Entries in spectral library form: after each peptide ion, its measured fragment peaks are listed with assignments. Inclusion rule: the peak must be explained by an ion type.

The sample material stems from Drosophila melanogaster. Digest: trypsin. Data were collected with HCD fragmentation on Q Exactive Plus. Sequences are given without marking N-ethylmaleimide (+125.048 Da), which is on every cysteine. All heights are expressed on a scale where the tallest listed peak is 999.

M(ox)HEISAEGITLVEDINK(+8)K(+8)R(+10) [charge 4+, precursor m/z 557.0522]
185.1275	88	y1
187.1443	188	internal IT-28
215.1393	155	internal IT
272.1605	77	internal ISA
285.1017	64	b2
414.1442	93	b3
414.5863	56	y10(3+)
436.1843	51	b8(2+)
464.7753	156	y7(2+)
514.3096	594	y8(2+)
527.2288	129	b4
570.8515	386	y9(2+)
596.2504	113	b5-18
614.2611	111	b5
621.3754	999	y10(2+)
667.2872	130	b6-18
677.9180	83	y11(2+)
685.2981	125	b6
706.4280	394	y12(2+)
761.9448	54	y13-18(2+)
770.9493	97	y13(2+)
799.5001	115	y6
814.3403	79	b7
871.3621	354	b8
928.5423	206	y7
1027.6118	140	y8
Confidence: near certain, 98%

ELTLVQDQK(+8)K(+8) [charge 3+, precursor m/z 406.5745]
86.0971	994	Imm-L/I
101.0715	100	Imm-Q
102.0555	115	a1
137.1166	249	y1-18
155.1272	155	y1
185.1650	250	internal LV-28
213.1599	102	internal LV
215.1393	824	a2
225.1237	140	b2-18
228.1346	80	internal VQ
291.2364	95	y2
322.6894	106	y5-18(2+)
323.1800	169	y5-17(2+)
326.1713	155	b3-18
331.6941	170	y5(2+)
381.2282	999	y6(2+)
419.2956	85	y3
437.7704	495	y7(2+)
488.2942	646	y8(2+)
534.3223	213	y4
645.3545	129	y5-17
662.3809	406	y5
761.4492	491	y6
Confidence: near certain, 99%

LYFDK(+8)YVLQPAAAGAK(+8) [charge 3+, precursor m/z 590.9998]
136.0759	534	Imm-Y
137.1166	161	y1-18
249.1599	597	a2
277.1547	181	b2
297.1787	211	y7(2+)
354.2227	88	y4
425.2598	104	y5
439.2308	76	internal PAAAGA
496.2973	98	y6
562.2752	100	internal YFDK(+8)
593.3500	999	y7
704.3833	119	y8-17
721.4090	88	y8
747.9187	133	y14(2+)
834.4929	157	y9
933.5612	97	y10
937.4923	181	b7
1050.5771	85	b8
1096.6238	89	y11
Confidence: near certain, 99%